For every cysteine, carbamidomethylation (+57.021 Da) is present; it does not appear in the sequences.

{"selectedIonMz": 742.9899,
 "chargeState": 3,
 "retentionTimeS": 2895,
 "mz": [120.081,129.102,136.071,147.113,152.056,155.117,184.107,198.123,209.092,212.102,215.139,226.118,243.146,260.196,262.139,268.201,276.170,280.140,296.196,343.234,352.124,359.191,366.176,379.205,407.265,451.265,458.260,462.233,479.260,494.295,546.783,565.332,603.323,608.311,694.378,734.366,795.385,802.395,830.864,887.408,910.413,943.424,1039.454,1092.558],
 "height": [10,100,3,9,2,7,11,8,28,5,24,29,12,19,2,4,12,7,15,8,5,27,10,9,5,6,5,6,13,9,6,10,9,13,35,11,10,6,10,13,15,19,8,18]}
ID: NKPGPNIES(ph)GNEDDDASFKI
Confidence: strong, 90%
Molecular formula: C90H140N25O39P
Precursor error: +0.0 ppm
Matched intensity: 29%
Cleavages seen: 9 of 19
Protein's organism: Homo sapiens
Precursor neutral mass: 2225.948 Da
Peak assignments: y2 = 260.196, y3 = 407.265, y4 = 494.295, y5 = 565.332, y7 = 795.385, y8 = 910.413, y9 = 1039.454, b2 = 243.146, b6 = 608.311, b2-NH3 = 226.118, b4-H2O = 379.205, int PGPN = 366.176, int PGPNI = 479.260, immonium F = 120.081

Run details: The sample is from Homo sapiens. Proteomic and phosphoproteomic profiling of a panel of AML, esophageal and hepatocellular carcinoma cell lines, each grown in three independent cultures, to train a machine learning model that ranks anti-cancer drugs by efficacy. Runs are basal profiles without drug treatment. Experimental condition: material: cancer cell line. Digested with trypsin. Mass spectrometer used: Q Exactive Plus.